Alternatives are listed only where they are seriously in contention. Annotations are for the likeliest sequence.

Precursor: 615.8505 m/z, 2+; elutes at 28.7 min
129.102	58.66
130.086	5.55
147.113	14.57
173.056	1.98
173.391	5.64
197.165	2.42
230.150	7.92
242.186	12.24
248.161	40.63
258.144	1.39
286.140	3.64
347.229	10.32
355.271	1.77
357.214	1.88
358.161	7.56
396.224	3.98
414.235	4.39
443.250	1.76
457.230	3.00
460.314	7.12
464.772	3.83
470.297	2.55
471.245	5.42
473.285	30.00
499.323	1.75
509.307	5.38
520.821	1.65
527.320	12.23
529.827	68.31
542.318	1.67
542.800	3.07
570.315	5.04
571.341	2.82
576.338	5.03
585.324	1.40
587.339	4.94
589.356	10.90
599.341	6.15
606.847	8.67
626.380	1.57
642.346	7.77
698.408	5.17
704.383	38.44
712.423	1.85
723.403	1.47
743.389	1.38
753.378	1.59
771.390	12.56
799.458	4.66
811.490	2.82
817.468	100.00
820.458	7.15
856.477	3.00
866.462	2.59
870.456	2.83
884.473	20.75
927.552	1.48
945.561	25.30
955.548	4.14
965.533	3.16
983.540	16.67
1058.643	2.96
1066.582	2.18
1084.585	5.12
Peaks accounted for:
y1 +K	147.113
y2 +T	248.161
y3 +V	347.229
y4 +L	460.314
y5 +E	589.356
y6 +D	704.383
y7 +L	817.468
y8 +K	945.561
y8(2+)	473.285
y9 +L	1058.643
y9(2+)	529.827
y10(2+) +D	587.339
b2 +GD	173.056
b3 +L	286.140
b4 +K	414.235
b5 +L	527.320
b6 +D	642.346
b7 +E	771.390
b8 +L	884.473
b9 +V	983.540
b10 +T	1084.585
b10(2+)	542.800
y1-18	129.102
y1-17	130.086
y2-18	230.150
y5-18	571.341
y7-18	799.458
y8-18	927.552
y8-17(2+)	464.772
y9-18(2+)	520.821
b4-18	396.224
b5-18	509.307
b7-18	753.378
b8-18	866.462
b9-18	965.533
b10-18	1066.582
a3	258.144
a5	499.323
a7	743.389
a8	856.477
a9	955.548
prec-18(2+)	606.847
internal-LK	242.186
internal-LKL	355.271
internal-DLK	357.214
internal-LDE	358.161
internal-ELVT	443.250
internal-DELV	457.230
internal-DLKL	470.297
internal-LDEL	471.245
Call: GDLKLDELVTK
Chance of being right: 0.99
Modifications: none; Chemical formula: C54H95N13O19; Calculated mass: 1229.6867 Da; Intensity explained: 92%; Organism: Ferrimicrobium acidiphilum; Neutral mass: 1229.686 Da

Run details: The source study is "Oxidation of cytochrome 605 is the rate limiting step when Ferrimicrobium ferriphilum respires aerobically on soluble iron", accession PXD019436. Species: Ferrimicrobium acidiphilum DSM 19497. Digestion of the proteins employed trypsin. Instrument: Orbitrap Fusion (fragmentation by HCD).